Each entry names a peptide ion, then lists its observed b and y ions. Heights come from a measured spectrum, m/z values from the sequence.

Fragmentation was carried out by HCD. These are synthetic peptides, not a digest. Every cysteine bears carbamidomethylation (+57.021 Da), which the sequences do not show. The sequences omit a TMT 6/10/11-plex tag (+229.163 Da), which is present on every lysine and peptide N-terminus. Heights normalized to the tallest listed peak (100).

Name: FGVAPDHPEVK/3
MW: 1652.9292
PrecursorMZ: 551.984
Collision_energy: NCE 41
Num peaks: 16
351.22 10 y4++
376.28 49 y1
377.24 14 b1
419.75 2 y5++
434.26 34 b2
475.34 61 y2
477.26 6 b7++
525.79 2 y7++
533.33 70 b3
590.30 2 b9++
604.37 100 b4
701.44 72 y4
816.45 67 b6
838.50 2 y5
953.53 4 y6
1050.58 2 y7

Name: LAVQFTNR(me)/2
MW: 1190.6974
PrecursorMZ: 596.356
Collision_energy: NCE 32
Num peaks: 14
189.13 71 y1
303.18 8 y2
343.25 91 b1
404.23 8 y3
414.29 62 b2
513.36 63 b3
551.29 20 y4
641.42 78 b4
679.35 36 y5
778.42 38 y6
788.49 38 b5
849.46 100 y7
889.53 32 b6
1003.58 37 b7

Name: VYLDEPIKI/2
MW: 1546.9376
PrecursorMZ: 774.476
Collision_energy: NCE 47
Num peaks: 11
329.24 100 b1
489.36 38 y2
492.30 57 b2
602.44 6 y3
605.39 16 b3
699.50 28 y4
720.41 78 b4
828.54 7 y5
849.46 14 b5
943.57 4 y6
946.51 4 b6

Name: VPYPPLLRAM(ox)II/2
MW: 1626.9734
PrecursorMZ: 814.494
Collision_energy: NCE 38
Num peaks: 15
245.19 1 y2
329.24 100 b1
426.29 4 b2
471.79 1 y8++
520.32 9 y9++
583.37 2 b8++
589.35 15 b3
692.40 1 b10++
845.53 1 y7
896.54 3 b6
942.58 4 y8
1009.63 2 b7
1039.63 6 y9
1236.77 39 b9
1299.75 19 y11

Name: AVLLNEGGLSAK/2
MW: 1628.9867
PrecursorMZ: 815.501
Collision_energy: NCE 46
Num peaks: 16
301.21 100 b1
376.28 23 y1
400.28 89 b2
447.31 13 y2
513.36 47 b3
534.34 17 y3
626.44 15 b4
647.43 3 y4
704.45 3 y5
740.49 8 b5
761.47 7 y6
869.53 2 b6
890.51 2 y7
983.57 3 b8
1004.56 3 y8
1117.64 2 y9

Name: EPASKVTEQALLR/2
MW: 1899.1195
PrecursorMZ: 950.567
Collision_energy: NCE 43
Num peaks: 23
175.12 69 y1
288.20 10 y2
359.21 100 b1
401.29 7 y3
456.27 14 b2
472.32 11 y4
527.30 11 b3
535.83 5 b6++
600.38 28 y5
614.33 7 b4
650.88 10 b8++
687.42 5 y10++
714.91 17 b9++
722.94 2 y11++
729.43 8 y6
750.43 7 b10++
771.46 14 y12++
830.47 6 y7
929.54 7 y8
971.59 6 b5
1373.83 2 y10
1428.81 3 b9
1541.92 9 y12

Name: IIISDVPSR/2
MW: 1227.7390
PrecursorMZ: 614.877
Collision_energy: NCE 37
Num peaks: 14
175.12 19 y1
262.15 2 y2
343.25 33 b1
359.20 15 y3
456.34 23 b2
458.27 100 y4
569.42 12 b3
573.30 2 y5
656.45 5 b4
660.33 6 y6
771.48 80 b5
773.42 10 y7
870.55 13 b6
886.50 23 y8

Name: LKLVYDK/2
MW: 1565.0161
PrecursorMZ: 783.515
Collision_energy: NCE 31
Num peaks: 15
343.25 10 b1
376.28 100 y1
456.84 3 b4++
491.30 10 y2
595.88 17 b6++
612.39 12 y6++
654.37 17 y3
700.51 17 b2
753.43 13 y4
813.60 15 b3
866.52 16 y5
912.66 23 b4
1075.73 13 b5
1190.75 84 b6
1223.78 10 y6

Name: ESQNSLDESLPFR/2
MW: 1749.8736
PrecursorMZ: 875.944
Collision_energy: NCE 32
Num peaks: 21
175.12 31 y1
359.21 44 b1
419.24 31 y3
446.24 12 b2
532.32 6 y4
574.30 19 b3
619.36 38 y5
688.35 19 b4
748.40 100 y6
775.38 19 b5
863.43 12 y7
888.46 12 b6
1003.49 75 b7
1063.54 12 y9
1132.53 25 b8
1177.58 12 y10
1219.56 31 b9
1305.64 6 y11
1332.65 25 b10
1392.68 31 y12
1576.77 12 b12